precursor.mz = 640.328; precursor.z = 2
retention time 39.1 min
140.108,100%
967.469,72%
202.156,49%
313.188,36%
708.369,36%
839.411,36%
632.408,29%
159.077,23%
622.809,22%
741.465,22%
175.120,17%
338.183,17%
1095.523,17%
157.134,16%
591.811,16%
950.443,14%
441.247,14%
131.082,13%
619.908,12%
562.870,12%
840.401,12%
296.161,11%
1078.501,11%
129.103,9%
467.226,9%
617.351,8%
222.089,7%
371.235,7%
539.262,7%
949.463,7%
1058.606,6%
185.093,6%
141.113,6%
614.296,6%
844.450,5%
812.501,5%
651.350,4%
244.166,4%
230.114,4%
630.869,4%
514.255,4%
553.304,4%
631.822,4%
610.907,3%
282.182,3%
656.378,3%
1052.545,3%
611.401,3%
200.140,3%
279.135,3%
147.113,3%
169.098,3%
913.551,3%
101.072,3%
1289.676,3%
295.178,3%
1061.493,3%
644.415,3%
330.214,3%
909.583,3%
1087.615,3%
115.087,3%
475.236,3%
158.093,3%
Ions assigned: 175.12 y1 +R, 338.18 y2 +Y, 467.23 y3 +E, 651.35 y4 +K(+56.03), 708.37 y5 +G, 839.41 y6 +M, 967.47 y7 +Q, 1095.52 y8 +Q, 313.19 b2 +K(+56.03)Q, 441.25 b3 +Q, 158.09 y1-NH3, 949.46 y7-H2O, 950.44 y7-NH3, 475.24 y7-H2O++, 1078.50 y8-NH3, 539.26 y8-H2O++, 295.18 b2-H2O, 296.16 b2-NH3, 157.13 a1, 631.82 p-NH3++, 101.07 Q immonium
First choice: K(+56.03)QQMGK(+56.03)EYR (0.90)
Calculated mass: 1278.6391 Da; Share of listed intensity explained: 43%; Bonds covered: 8 of 8; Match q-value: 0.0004; Source protein: 14-3-3 protein beta/alpha (YWHAB, P31946); Protein positions: 77-85; Taxon: Homo sapiens; Observed mass: 1278.641 Da; Stretches of unproven order: none

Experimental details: Biological source: Homo sapiens. The sample: strain: U2OS; material: cells (histone gel bands from total extract). The peptides result from digestion with trypsin. Spectra were recorded on Q Exactive HF using HCD fragmentation.